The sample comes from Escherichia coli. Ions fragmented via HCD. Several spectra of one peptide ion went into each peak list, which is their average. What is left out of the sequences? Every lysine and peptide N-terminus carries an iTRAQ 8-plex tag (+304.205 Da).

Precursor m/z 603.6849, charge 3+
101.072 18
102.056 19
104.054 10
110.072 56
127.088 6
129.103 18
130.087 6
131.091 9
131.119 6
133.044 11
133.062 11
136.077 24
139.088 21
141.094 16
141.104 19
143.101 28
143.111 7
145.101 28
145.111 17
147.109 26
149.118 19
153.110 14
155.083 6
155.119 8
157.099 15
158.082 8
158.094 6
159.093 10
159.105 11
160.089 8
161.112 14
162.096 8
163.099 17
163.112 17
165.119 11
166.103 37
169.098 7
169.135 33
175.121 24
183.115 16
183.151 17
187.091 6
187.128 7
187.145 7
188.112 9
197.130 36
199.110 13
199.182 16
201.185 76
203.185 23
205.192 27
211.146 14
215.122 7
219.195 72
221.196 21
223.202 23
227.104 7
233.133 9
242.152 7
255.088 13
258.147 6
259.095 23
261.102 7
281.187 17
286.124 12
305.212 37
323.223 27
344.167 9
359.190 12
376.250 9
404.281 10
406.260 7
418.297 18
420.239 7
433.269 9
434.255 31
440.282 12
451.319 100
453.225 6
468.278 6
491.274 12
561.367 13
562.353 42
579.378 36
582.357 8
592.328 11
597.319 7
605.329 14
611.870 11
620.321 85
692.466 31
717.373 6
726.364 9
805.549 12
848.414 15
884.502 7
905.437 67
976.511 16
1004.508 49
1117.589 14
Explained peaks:
y1 +K 451.32
y2 +Q 579.38
y3 +I 692.47
y4 +I 805.55
b1 +E 434.26
b2 +G 491.27
b3 +E 620.32
b4 +P 717.37
b5 +M 848.41
b6 +G 905.44
b7 +V 1004.51
b8 +I 1117.59
y2-H2O 561.37
y2-NH3 562.35
a1 406.26
a3 592.33
a7 976.51
int PMG 286.12
imm Q 101.07
imm E 102.06
imm M 104.05
whole tag 305.21
Candidates, best first:
- EGEPMGVIIQK	almost certain, 99%
Modifications: only the fixed ones; Calculated monoisotopic mass: 1808.0327 Da; Backbone bonds with an ion: 10 of 10; Protein match: Arginine--tRNA ligase (argS, P11875); Protein positions: 296-306